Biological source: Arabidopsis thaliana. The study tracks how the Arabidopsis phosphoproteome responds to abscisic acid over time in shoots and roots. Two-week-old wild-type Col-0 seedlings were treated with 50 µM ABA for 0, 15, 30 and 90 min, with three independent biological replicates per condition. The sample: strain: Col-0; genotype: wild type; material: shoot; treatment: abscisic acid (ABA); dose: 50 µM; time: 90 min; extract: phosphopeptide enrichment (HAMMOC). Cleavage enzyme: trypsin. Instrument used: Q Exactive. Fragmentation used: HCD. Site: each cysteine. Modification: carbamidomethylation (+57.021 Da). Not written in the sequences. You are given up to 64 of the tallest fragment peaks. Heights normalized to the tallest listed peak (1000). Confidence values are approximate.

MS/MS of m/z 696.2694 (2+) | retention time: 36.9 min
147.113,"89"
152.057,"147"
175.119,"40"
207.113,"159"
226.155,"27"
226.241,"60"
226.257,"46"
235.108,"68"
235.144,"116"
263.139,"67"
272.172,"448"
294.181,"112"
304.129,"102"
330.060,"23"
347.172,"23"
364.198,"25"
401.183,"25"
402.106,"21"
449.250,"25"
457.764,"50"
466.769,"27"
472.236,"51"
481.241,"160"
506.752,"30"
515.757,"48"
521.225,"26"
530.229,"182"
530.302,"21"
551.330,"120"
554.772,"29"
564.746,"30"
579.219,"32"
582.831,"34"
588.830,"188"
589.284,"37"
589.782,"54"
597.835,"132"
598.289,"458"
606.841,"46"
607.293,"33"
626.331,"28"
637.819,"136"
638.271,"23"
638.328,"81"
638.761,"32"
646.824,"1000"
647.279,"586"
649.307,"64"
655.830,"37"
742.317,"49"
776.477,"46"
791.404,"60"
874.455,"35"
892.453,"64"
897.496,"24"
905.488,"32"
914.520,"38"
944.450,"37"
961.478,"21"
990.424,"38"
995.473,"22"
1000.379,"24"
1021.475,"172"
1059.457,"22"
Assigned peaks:
- 147.113: y1
- 207.113: a2
- 235.108: b2
- 294.181: y2
- 304.129: b3-H3PO4
- 402.106: b3
- 530.229: y9-H3PO4^2
- 579.219: y9^2
- 647.279: parent-H3PO4^2
- 791.404: y7-H3PO4
- 892.453: y8-H3PO4
- 990.424: y8
- 1000.379: b9-H3PO4
- 1059.457: y9-H3PO4
Best match: SFS[Phospho]TGS[Phospho]NKEFK - moderate, 80% / SFS[Phospho]T[Phospho]GSNKEFK - very weak, 20%
Same sequence; the site is what is uncertain.
Observed mass: 1390.524 Da